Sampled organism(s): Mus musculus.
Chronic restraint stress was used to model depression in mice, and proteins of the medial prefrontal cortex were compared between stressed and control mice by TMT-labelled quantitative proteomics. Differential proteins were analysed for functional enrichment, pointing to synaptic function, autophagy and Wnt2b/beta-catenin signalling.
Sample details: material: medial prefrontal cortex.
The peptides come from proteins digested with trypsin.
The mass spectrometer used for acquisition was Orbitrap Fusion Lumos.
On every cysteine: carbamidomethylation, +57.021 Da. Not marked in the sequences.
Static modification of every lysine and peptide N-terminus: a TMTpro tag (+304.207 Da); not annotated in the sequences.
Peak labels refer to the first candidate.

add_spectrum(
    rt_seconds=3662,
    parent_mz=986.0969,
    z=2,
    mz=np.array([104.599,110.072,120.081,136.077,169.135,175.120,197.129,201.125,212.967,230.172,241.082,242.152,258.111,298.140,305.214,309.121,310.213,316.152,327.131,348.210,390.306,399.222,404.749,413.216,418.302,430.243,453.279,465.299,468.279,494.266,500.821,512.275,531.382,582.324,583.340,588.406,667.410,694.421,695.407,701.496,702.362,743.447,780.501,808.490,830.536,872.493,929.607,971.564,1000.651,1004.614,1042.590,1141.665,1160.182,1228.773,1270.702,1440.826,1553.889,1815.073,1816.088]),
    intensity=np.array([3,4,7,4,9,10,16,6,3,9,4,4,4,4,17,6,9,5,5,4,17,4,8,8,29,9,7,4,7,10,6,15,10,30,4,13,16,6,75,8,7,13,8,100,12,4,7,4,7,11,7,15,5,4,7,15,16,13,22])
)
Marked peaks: 175.120 -> y1 +R; 430.243 -> y4 +PSA; 743.447 -> y7 +SLL; 872.493 -> y8 +E; 971.564 -> y9 +V; 1042.590 -> y10 +A; 1141.665 -> y11 +V; 1270.702 -> y12 +E; 1440.826 -> y14 +GI; 1553.889 -> y15 +L; 418.302 -> b1 +I; 531.382 -> b2 +L; 588.406 -> b3 +G; 701.496 -> b4 +I; 830.536 -> b5 +E; 929.607 -> b6 +V; 1000.651 -> b7 +A; 1228.773 -> b9 +VE; 413.216 -> y4-NH3; 390.306 -> a1; 298.140 -> internal VES-H2O; 316.152 -> internal VES; 305.214 -> intact tag
Peptide candidates:
1) ILGIEVAVESLLPSAR (99%)
PTMs: only the fixed ones
Monoisotopic mass: 1970.1737 Da
Precursor mass error: +2.8 ppm
Explained intensity: 35%
Backbone bonds with an ion: 11 of 15
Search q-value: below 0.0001
Protein: Junctional cadherin 5-associated protein (Jcad, Q5DTX6)
Position in protein: 1071-1086
Species: Mus musculus
Neutral mass: 1970.179 Da